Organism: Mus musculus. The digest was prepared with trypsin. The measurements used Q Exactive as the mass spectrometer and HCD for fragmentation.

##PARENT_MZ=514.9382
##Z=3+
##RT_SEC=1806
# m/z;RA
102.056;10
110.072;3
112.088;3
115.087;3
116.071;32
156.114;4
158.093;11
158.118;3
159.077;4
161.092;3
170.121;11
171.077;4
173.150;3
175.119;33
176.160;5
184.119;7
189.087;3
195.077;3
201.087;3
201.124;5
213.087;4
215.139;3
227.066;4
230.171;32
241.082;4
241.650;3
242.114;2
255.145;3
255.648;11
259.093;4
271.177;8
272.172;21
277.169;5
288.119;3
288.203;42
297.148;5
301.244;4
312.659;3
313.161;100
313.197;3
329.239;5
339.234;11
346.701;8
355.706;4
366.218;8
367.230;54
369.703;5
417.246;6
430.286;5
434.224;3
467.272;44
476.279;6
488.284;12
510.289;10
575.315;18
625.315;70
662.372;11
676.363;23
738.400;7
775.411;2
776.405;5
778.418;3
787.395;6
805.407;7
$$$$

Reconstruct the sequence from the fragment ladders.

The neutral mass calculated from the precursor m/z 514.9382 and charge 3+ is 1541.793 Da.

y ladder from the C-terminus, baseline water + proton = 19.018:
y1 175.119: +156.101 = R
y2 288.203: +113.084 = L/I
y3 417.246: +129.043 = E
y4 488.284: +71.038 = A
y5 575.315: +87.031 = S
y6 676.363: +101.048 = T
y7 805.407: +129.044 = E
From: last y ion; to: whole peptide (MH+); difference: 737.39 = an open gap

The b ions, taken from the N-terminus, build up from a proton (1.007):
b1 367.230: +366.223 = H with the terminal +229.16
b2 510.289: +143.059 = E(+14.02)
b3 625.315: +115.026 = D
b4 738.400: +113.085 = L/I

Matched to (tmt)-HE(me)DLETSAELR, 1541.789 Da calc. These steps cannot tell L from I.

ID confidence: 0.90
Peak identities: 102.056 [E immonium]; 110.072 [H immonium]; 112.088 [R-NH3 immonium]; 158.093 [y1-NH3]; 159.077 [internal-SA]; 161.092 [internal-TS-CO]; 171.077 [internal-TS-H2O]; 175.119 [y1]; 184.119 [b1++]; 189.087 [internal-TS]; 201.087 [internal-AE]; 230.171 [intact tag]; 241.082 [internal-E(me)D-H2O]; 255.648 [b2++]; 259.093 [internal-E(me)D]; 271.177 [y2-NH3]; 288.119 [internal-SAE]; 288.203 [y2]; 313.161 [b3++]; 339.234 [a1]; 367.230 [b1]; 369.703 [b4++]; 417.246 [y3]; 434.224 [b5++]; 488.284 [y4]; 510.289 [b2]; 575.315 [y5]; 625.315 [b3]; 676.363 [y6]; 738.400 [b4]; 787.395 [y7-H2O]; 805.407 [y7]